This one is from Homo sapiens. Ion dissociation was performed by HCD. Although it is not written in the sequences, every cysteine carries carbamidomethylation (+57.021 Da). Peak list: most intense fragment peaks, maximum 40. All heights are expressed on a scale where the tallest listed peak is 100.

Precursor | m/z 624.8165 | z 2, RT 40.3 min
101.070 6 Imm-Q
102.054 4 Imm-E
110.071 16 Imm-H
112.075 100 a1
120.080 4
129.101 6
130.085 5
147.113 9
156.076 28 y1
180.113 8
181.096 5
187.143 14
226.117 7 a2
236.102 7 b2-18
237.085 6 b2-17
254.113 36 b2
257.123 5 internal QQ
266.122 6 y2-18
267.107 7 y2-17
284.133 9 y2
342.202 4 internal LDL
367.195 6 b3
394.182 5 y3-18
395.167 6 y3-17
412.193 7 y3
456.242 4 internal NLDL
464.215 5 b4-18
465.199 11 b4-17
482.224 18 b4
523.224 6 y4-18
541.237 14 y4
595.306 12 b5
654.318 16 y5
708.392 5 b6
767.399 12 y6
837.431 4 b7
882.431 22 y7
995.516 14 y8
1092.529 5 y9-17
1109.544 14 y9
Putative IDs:
1) [Acetyl]-PNLDLLEQQH [secure]
Calculated mass: 1247.6146 Da; Error: +3.1 ppm; Intensity explained: 89%; Protein match: Alpha-actinin-4 (ACTN4, O43707); Position in protein: 702-711; Organism: Homo sapiens; Measured neutral mass: 1247.618 Da